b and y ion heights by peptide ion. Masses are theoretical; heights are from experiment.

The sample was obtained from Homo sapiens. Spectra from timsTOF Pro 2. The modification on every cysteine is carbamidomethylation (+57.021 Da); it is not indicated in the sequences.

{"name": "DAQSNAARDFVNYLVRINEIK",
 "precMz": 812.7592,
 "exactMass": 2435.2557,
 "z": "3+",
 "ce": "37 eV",
 "mz": [1452.650, 1360.795, 1289.587, 1261.726, 1175.544, 1147.683, 1145.582, 1125.603, 1089.040, 1076.476, 1061.574, 1024.519, 1018.058, 984.620, 967.498, 961.036, 929.407, 925.518, 910.956, 889.999, 871.536, 832.905, 814.380, 811.949, 783.371, 772.468, 754.435, 726.829, 680.901, 658.279, 645.297, 631.367, 616.366, 588.276, 587.242, 574.345, 538.741, 516.205, 503.282, 492.814, 465.207, 436.272, 407.694, 402.162, 389.239, 386.737, 315.130, 260.197, 252.145],
 "intensity": [7, 3, 13, 13, 15, 7, 60, 10, 100, 23, 21, 26, 11, 9, 13, 9, 7, 11, 14, 8, 25, 9, 9, 3, 15, 6, 21, 24, 5, 11, 31, 26, 10, 44, 8, 12, 18, 17, 13, 14, 15, 22, 13, 12, 10, 11, 15, 48, 8],
 "label": ["b13", "y11", "b12", "y10", "b11", "y9", "b20++", "y19++", "b19++", "b10", "y18++", "b18++", "y17++", "y8", "b17++", "y16++", "b9", "y15++", "b16++", "y14++", "y7", "b15++", "b8", "y13++", "b14++", "y6", "y12++", "b13++", "y11++", "b7", "b12++", "y10++", "y5", "b11++", "b6", "y9++", "b10++", "b5", "y4", "y8++", "b9++", "y7++", "b8++", "b4", "y3", "y6++", "b3", "y2", "y4++"]}

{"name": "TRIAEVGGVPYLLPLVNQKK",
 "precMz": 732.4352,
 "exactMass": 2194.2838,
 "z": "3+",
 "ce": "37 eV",
 "mz": [1369.784, 1312.799, 1256.700, 1215.746, 1143.616, 1052.683, 939.599, 883.500, 826.515, 784.431, 733.922, 729.462, 727.410, 685.396, 656.903, 628.854, 616.378, 572.311, 571.320, 526.845, 517.309, 490.780, 470.303, 442.253, 413.761, 392.719],
 "intensity": [24, 9, 15, 24, 16, 23, 13, 53, 100, 48, 25, 15, 4, 34, 58, 17, 14, 33, 25, 23, 13, 43, 28, 31, 83, 16],
 "label": ["b13", "y11", "b12", "y10", "b11", "y9", "y8", "b9", "y7", "b8", "b14++", "y6", "b7", "b13++", "y11++", "b12++", "y5", "b11++", "b5", "y9++", "y4", "b10++", "y8++", "b9++", "y7++", "b8++"]}

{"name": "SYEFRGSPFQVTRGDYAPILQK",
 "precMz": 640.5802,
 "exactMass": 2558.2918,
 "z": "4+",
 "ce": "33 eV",
 "mz": [1071.489, 1004.541, 981.461, 945.942, 938.999, 866.973, 864.410, 832.493, 827.368, 818.446, 744.912, 740.336, 680.883, 669.429, 631.349, 598.392, 501.340, 462.714, 414.188, 380.145, 299.700],
 "intensity": [27, 41, 53, 35, 31, 86, 61, 36, 100, 61, 60, 23, 35, 41, 55, 79, 31, 19, 89, 43, 63],
 "label": ["b9", "y9", "b17++", "b16++", "y17++", "y15++", "b15++", "y7", "b7", "y14++", "y13++", "b6", "y12++", "y6", "y11++", "y5", "y4", "b8++", "b7++", "b3", "y5++"]}

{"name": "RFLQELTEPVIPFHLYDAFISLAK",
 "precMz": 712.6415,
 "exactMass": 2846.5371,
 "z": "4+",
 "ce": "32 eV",
 "mz": [1140.630, 1017.536, 980.533, 916.011, 888.494, 761.409, 674.362, 545.319, 509.272, 418.266],
 "intensity": [65, 27, 60, 100, 40, 66, 57, 76, 83, 54],
 "label": ["y10", "b8", "y17++", "y16++", "b7", "y13++", "b5", "b4", "b8++", "y4"]}

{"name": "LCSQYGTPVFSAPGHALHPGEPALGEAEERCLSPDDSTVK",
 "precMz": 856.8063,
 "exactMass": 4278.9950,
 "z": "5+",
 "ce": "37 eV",
 "mz": [1304.121, 1240.567, 1179.050, 1039.499, 1010.989, 1006.466, 953.447, 896.905, 810.345, 803.872, 768.354, 761.368, 709.297, 652.276, 639.311, 489.213, 434.261, 361.154],
 "intensity": [73, 16, 74, 66, 75, 50, 65, 87, 86, 87, 100, 21, 99, 25, 65, 93, 90, 79],
 "label": ["y24++", "b11", "y22++", "b20++", "b19++", "b9", "y17++", "y16++", "b7", "y14++", "y13++", "y7", "b6", "b5", "y11++", "b4", "y4", "b3"]}

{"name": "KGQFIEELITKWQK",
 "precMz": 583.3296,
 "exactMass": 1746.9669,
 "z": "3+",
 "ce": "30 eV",
 "mz": [1159.636, 1045.604, 945.504, 916.561, 832.420, 810.443, 803.477, 737.409, 717.903, 703.377, 690.393, 589.346, 574.335, 461.251, 402.242, 314.182],
 "intensity": [45, 16, 32, 33, 25, 46, 39, 91, 41, 31, 50, 100, 39, 61, 67, 57],
 "label": ["b10", "y8", "b8", "y7", "b7", "y13++", "y6", "b12++", "y11++", "b6", "y5", "y4", "b5", "y3", "y6++", "b3"]}

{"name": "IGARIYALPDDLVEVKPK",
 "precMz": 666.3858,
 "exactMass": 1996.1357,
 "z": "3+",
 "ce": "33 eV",
 "mz": [1298.710, 1185.626, 1139.631, 1070.599, 1042.578, 942.533, 927.551, 914.022, 858.520, 812.524, 745.436, 699.440, 699.393, 674.398, 649.859, 626.861, 600.372, 593.317, 570.319, 535.803, 511.335, 478.290, 471.329, 464.279, 429.763, 373.221, 372.261, 350.224],
 "intensity": [10, 6, 2, 13, 16, 16, 2, 11, 62, 15, 67, 33, 21, 14, 25, 5, 44, 18, 100, 15, 19, 21, 16, 27, 23, 57, 18, 17],
 "label": ["b12", "b11", "y10", "b10", "y9", "y17++", "y8", "y16++", "b8", "y7", "b7", "y6", "b13++", "b6", "b12++", "y11++", "y5", "b11++", "y10++", "b10++", "b5", "b9++", "y4", "y8++", "b8++", "b7++", "y3", "y6++"]}

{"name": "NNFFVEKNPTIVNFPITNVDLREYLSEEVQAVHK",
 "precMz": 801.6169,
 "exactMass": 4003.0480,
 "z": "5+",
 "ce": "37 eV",
 "mz": [1517.775, 1403.732, 1304.663, 1301.169, 1244.148, 1209.129, 1191.579, 1170.613, 1139.605, 1122.087, 1090.532, 1065.545, 1045.539, 1026.521, 1015.021, 993.479, 958.000, 939.489, 908.465, 881.452, 879.436, 850.952, 832.925, 810.447, 794.410, 759.391, 751.341, 702.370, 681.404, 652.835, 622.298, 596.293, 582.336, 545.769, 523.230, 513.764, 454.277, 383.240, 376.162, 284.172, 229.093],
 "intensity": [6, 12, 42, 57, 31, 42, 39, 59, 25, 100, 19, 58, 62, 46, 51, 8, 62, 63, 31, 92, 36, 47, 33, 68, 52, 42, 48, 77, 44, 73, 63, 72, 50, 78, 41, 60, 53, 57, 57, 62, 85],
 "label": ["b13", "b12", "b11", "y22++", "y21++", "b21++", "b10", "y20++", "y10", "y19++", "b9", "y18++", "b18++", "y9", "y17++", "b8", "y16++", "y8", "y15++", "b15++", "b7", "y14++", "b14++", "y7", "y13++", "b13++", "b6", "b12++", "y6", "b11++", "b5", "b10++", "y5", "b9++", "b4", "y9++", "y4", "y3", "b3", "y2", "b2"]}

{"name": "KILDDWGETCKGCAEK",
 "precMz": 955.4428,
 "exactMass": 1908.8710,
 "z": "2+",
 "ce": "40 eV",
 "mz": [1555.615, 1440.588, 1346.641, 957.468, 953.418, 852.370, 470.297, 347.193],
 "intensity": [38, 99, 57, 100, 23, 67, 74, 88],
 "label": ["y13", "y12", "b11", "b8", "y8", "y7", "b4", "y3"]}

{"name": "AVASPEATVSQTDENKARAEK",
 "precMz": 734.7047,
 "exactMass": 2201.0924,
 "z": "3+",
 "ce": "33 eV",
 "mz": [1016.501, 980.982, 937.466, 826.430, 788.900, 688.842, 555.277, 242.150],
 "intensity": [89, 47, 100, 51, 47, 60, 22, 55],
 "label": ["y19++", "y18++", "y17++", "b9", "y14++", "y12++", "b6", "b3"]}

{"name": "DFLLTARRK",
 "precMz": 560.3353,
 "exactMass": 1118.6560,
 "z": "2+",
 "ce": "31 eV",
 "mz": [973.558, 857.568, 817.457, 744.484, 631.400, 489.271, 376.187, 303.214, 263.103],
 "intensity": [42, 61, 75, 100, 96, 70, 93, 49, 90],
 "label": ["b8", "y7", "b7", "y6", "y5", "b4", "b3", "y2", "b2"]}